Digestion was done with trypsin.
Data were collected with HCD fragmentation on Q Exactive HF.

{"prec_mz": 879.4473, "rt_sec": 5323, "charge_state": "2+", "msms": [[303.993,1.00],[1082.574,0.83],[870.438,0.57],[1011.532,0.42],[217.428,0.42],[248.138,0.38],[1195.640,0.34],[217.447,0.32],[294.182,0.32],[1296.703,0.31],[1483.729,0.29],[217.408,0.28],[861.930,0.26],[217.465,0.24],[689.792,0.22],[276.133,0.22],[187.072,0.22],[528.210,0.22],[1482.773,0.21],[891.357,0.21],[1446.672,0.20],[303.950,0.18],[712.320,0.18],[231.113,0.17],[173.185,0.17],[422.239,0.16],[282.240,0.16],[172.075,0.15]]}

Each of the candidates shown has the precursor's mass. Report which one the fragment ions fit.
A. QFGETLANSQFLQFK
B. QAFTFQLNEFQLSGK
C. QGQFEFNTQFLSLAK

A

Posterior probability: 0.99
Peak annotations:
| m/z | ion |
|---|---|
| 1082.57 | y9 |
| 870.44 | parent-18^2 |
| 1011.53 | y8 |
| 248.14 | a2 |
| 1195.64 | y10 |
| 294.18 | y2 |
| 1296.70 | y11 |
| 276.13 | b2 |
| 187.07 | internal GE |
| 1482.77 | y13 |
| 422.24 | y3 |